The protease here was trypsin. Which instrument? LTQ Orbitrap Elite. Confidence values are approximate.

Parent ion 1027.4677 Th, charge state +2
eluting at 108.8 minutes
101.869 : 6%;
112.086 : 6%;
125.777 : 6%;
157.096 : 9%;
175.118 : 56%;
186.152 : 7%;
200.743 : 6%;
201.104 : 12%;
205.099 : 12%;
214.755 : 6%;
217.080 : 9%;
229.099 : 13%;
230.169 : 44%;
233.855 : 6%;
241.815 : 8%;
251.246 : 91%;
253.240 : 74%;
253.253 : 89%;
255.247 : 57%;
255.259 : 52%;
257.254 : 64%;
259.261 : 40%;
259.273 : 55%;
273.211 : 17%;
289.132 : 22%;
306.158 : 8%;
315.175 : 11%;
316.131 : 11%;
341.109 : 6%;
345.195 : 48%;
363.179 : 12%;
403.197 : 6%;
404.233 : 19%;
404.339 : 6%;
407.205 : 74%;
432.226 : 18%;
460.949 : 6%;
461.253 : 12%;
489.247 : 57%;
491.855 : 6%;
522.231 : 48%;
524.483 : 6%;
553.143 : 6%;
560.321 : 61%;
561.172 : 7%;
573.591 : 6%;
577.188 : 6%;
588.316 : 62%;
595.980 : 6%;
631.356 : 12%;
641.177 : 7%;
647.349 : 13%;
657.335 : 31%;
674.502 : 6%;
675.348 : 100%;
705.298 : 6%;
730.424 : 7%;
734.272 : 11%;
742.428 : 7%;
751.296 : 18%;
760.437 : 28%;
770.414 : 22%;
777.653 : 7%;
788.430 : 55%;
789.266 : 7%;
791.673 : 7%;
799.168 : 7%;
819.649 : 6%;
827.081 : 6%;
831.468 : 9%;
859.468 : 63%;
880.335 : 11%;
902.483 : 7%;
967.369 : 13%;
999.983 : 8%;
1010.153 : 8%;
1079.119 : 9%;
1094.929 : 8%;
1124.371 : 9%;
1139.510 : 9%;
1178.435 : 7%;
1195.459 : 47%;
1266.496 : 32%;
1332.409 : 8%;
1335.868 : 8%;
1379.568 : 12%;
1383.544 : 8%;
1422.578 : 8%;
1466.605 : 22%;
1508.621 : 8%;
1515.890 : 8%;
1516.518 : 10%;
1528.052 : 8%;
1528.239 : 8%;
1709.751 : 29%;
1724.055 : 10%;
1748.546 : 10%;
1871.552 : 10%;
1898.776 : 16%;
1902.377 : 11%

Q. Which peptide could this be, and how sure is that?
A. (tmt)-DSGVSLAPMSENDDTMR (99%)

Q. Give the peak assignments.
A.
  112.086 immonium R-NH3
  157.096 int(GV)
  175.118 y1
  201.104 int(PM-CO)
  217.080 int(SE)
  229.099 int(PM)
  230.169 cleaved tag
  289.132 y2-NH3
  306.158 y2
  316.131 int(PMS)
  345.195 b1
  404.233 a2
  407.205 y3
  432.226 b2
  461.253 a3
  489.247 b3
  522.231 y4
  560.321 a4
  588.316 b4
  647.349 a5
  657.335 b5-H2O
  675.348 b5
  734.272 y6-NH3
  751.296 y6
  760.437 a6
  770.414 b6-H2O
  788.430 b6
  831.468 a7
  859.468 b7
  880.335 y7
  967.369 y8
  1178.435 y10-NH3
  1195.459 y10
  1266.496 y11
  1466.605 y13
  1709.751 y16

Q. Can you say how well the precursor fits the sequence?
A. Theoretical m/z 1027.4720; mass error -4.2 ppm.

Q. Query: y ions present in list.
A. y1, y2, y3, y4, y6, y7, y8, y10, y11, y13 and y16.